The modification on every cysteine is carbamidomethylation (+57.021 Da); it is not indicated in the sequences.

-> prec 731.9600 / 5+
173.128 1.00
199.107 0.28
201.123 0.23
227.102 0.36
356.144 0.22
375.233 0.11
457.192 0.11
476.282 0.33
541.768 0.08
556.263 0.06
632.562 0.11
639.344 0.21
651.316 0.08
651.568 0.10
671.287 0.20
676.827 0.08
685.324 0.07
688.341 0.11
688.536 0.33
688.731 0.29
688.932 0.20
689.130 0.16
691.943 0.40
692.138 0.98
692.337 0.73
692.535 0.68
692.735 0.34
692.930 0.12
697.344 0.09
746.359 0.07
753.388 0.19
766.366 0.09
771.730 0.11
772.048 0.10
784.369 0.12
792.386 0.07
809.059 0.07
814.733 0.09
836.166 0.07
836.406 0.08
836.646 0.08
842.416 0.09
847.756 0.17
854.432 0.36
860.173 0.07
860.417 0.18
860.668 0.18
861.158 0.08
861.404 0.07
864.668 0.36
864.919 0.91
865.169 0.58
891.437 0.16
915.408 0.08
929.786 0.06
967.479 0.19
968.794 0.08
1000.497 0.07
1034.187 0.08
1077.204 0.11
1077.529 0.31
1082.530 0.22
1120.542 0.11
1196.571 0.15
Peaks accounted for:
375.233: y3
476.282: y4
639.344: y5
753.388: y6
854.432: y7
1082.530: y9
541.768: y9++
1196.571: y10
814.733: y20+++
847.756: y21+++
891.437: y22+++
967.479: y24+++
1000.497: y25+++
1034.187: y26+++
201.123: b2
556.263: b5
173.128: a2
356.144: int PEE
457.192: int PEET
671.287: int PEETVD
Top candidate: SLPEETVDLMVEHTSFKEMKKNPMTNYTTVR, 99%
PTMs: none
Chemical formula: C158H255N41O52S3
Theoretical neutral mass: 3654.7732 Da
From protein: Sulfotransferase 1A2 (SULT1A2, P50226)
Protein positions: 214-244
Species: Homo sapiens
Measured neutral mass: 3654.764 Da
Order not shown by the fragments: S1-L2, P3-E5, D8-L9, E12-K21, P23-M24, T29-R31

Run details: Source species: Homo sapiens. Digestion of the proteins employed trypsin. The spectra were recorded with HCD fragmentation.